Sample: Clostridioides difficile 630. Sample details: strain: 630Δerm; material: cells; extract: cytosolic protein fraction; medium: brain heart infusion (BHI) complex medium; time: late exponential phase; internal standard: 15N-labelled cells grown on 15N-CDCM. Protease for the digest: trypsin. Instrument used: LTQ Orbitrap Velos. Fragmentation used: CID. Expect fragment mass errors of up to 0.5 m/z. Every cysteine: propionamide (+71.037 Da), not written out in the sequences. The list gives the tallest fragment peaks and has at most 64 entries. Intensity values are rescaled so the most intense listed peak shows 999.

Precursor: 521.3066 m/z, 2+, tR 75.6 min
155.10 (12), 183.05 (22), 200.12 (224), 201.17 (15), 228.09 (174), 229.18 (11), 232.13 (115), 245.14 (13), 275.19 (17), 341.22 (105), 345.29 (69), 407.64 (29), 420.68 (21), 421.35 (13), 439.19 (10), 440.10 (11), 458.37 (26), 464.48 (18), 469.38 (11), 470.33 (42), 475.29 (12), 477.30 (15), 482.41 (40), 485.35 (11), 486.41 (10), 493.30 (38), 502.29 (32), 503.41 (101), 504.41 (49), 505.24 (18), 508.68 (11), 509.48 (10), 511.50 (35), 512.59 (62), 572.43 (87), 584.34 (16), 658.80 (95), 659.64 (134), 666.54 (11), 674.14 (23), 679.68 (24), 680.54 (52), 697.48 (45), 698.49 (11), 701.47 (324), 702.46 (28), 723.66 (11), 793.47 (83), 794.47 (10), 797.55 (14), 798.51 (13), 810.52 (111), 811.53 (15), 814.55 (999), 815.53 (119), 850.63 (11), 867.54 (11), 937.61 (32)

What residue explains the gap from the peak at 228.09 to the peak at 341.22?
The peaks are 113.13 apart, matching leucine or isoleucine (L/I) with residue mass 113.08.

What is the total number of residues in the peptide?
Its length is 9 residues.

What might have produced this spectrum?
NIIENILGR
ID confidence: 0.99

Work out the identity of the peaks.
{"200.12": "a2", "228.09": "b2", "232.13": "y2", "341.22": "b3", "345.29": "y3", "458.37": "y4", "470.33": "b4", "512.59": "prec-H2O²⁺", "572.43": "y5", "680.54": "b6-NH3", "697.48": "b6", "698.49": "b6+i", "701.47": "y6", "702.46": "y6+i", "793.47": "b7-NH3", "794.47": "b7-NH3+i", "810.52": "b7", "811.53": "b7+i", "814.55": "y7", "815.53": "y7+i"}

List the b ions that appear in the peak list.
b2, b3, b4, b6 and b7.

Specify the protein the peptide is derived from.
Chromosome partition protein Smc (smc, Q18BB2), residues 614 to 622.

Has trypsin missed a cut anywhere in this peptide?
None were missed.